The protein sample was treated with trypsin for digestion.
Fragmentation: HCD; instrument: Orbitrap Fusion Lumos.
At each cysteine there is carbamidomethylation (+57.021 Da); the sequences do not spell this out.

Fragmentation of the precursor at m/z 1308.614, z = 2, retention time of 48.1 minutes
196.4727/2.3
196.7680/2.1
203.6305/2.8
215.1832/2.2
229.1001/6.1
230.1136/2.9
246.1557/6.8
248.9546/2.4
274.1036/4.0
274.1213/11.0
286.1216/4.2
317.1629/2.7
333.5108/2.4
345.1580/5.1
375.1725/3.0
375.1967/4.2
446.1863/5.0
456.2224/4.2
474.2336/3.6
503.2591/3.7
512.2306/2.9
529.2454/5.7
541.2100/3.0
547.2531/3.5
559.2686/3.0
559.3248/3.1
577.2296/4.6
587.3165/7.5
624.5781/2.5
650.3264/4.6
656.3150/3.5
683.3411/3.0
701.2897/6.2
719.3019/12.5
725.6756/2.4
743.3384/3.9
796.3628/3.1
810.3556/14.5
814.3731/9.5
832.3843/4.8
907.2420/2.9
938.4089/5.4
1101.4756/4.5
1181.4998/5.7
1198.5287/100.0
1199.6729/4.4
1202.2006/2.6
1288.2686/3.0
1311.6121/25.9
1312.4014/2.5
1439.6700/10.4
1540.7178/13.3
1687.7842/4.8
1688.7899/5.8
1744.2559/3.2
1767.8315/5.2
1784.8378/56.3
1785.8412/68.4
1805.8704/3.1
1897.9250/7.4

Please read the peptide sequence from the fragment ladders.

The uncharged mass of the precursor at m/z 1308.614 (2+) is 2615.213 Da.

y series, C-terminal end first, starting from the mass of water plus a proton (19.018):
y2 246.1557: +227.1379 = possibly A + R, or L/I + N, or Q + V
y3 375.1967: +129.0410 = E
y4 503.2591: +128.0624 = Q
y5 650.3264: +147.0673 = F
y6 810.3556: +160.0292 = C(+57.02)
y7 938.4089: +128.0533 = Q
y8 1101.4756: +163.0667 = Y
y9 1198.5287: +97.0531 = P
y10 1311.6121: +113.0834 = L/I
y11 1439.6700: +128.0579 = Q
y12 1540.7178: +101.0478 = T
y13 1687.7842: +147.0664 = F
y14 1784.8378: +97.0536 = P
y15 1897.9250: +113.0872 = L/I
Intact peptide (MH+) less the final y ion: 718.30 = a gap of unknown composition

Stepping through the b ions from the N-terminus, beginning from a proton (1.007):
b ion 274.1213: +273.1140 = possibly C(+57.02) + L/I, or S + W
b ion 345.1580: +71.0367 = A
b ion 547.2531: +202.0951 = possibly A + M, or T + T
b ion 719.3019: +172.0488 = possibly D + G
b ion 832.3843: +113.0824 = L/I

What the steps support is [273.1140]A[202.0951][172.0488]LPFTQLPYQCFQE[227.1379]; they leave the rest open. Mass does not tell L from I, so L stands for either.

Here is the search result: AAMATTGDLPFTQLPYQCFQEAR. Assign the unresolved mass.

AAM accounts for the 273.1140 gap (calc. 273.115).
TT accounts for the 202.0951 gap (calc. 202.095).
GD accounts for the 172.0488 gap (calc. 172.048).
AR accounts for the 227.1379 gap (calc. 227.138).
Calculated mass 2615.215 Da; observed 2615.213 Da.

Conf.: firm, 99%
Identified fragments:
ion	m/z
y9	1198.53
y14 13C	1785.84
y14	1784.84
y10	1311.61
y6	810.36
y12	1540.72
b8	719.30
b3	274.12
y11	1439.67
b9-H2O	814.37
int(PFTQL)	587.32
y15	1897.93
y2	246.16
b8-H2O	701.29
y13 13C	1688.79
y9-NH3	1181.50
b6-H2O	529.25
y7	938.41
b4	345.16
y13	1687.78
b9	832.38
y5	650.33
y8	1101.48
y3	375.20
int(TGD)	274.10
y4	503.26
int(PFTQ)	474.23
b6	547.25
int(TQ)	230.11
a4	317.16